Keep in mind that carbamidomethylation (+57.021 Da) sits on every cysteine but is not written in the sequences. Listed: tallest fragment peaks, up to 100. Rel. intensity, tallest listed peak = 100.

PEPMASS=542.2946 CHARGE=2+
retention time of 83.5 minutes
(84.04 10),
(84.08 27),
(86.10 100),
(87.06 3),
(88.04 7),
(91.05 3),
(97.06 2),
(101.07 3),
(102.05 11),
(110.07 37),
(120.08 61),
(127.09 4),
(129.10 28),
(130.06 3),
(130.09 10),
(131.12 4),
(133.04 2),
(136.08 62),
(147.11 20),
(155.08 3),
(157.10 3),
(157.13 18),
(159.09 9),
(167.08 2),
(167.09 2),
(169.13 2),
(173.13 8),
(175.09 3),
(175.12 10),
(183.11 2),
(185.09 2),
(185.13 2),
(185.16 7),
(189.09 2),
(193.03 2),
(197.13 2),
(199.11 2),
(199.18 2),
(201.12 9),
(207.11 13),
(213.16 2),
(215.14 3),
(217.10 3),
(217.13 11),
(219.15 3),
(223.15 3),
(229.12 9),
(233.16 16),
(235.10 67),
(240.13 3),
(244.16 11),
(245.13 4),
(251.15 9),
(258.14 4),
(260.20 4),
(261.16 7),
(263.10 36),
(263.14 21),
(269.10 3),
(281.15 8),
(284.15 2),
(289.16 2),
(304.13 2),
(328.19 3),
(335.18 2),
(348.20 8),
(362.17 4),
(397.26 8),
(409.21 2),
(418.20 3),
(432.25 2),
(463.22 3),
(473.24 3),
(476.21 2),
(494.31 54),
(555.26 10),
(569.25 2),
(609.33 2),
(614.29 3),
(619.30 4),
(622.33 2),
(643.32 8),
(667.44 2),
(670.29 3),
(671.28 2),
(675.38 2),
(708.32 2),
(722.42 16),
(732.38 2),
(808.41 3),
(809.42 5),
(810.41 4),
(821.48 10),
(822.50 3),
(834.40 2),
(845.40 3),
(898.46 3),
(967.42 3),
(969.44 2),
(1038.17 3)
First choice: DFVLDPHLK [confident, 99%]
Modifications: none
Calculated mass: 1082.5760 Da
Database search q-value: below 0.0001
Organism: Mytilus edulis
Order not fixed by the main ion series: D1-F2, L4-D5
Annotated peaks: 84.08 imm. K-NH3, 86.10 imm. L/I, 88.04 a1, 110.07 imm. H, 120.08 imm. F, 129.10 y1-H2O, 130.09 y1-NH3, 147.11 y1, 185.16 VL-CO internal, 201.12 LD-CO internal, 213.16 VL internal, 223.15 HL-CO internal, 229.12 LD internal, 235.10 a2, 251.15 HL internal, 260.20 y2, 263.10 b2, 328.19 VLD internal, 348.20 PHL internal, 362.17 b3, 397.26 y3, 494.31 y4, 722.42 y6, 821.48 y7

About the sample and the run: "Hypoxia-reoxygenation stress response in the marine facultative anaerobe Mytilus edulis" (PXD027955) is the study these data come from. Source organism: Mytilus edulis. Sample conditions: material: digestive gland mitochondria; extract: phosphoprotein enrichment; treatment: normoxic control. The protease here was trypsin. Instrument for these spectra: Q Exactive.